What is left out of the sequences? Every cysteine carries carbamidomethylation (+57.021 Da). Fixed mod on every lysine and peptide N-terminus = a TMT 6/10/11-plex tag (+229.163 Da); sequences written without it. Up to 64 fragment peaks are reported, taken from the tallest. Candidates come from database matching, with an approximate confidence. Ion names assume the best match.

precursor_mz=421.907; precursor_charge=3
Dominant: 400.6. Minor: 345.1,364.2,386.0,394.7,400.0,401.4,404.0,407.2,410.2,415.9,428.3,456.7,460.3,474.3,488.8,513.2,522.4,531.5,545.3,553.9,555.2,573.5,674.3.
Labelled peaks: -
Best match: no confident match

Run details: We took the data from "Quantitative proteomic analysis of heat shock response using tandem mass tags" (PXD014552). Species: Saccharomyces cerevisiae. Sample conditions: run type: fraction series; method: TMT 2-plex, multinotch SPS-MS3, Orbitrap Fusion; fraction: fraction 16. Fragment tolerance: 0.5 m/z.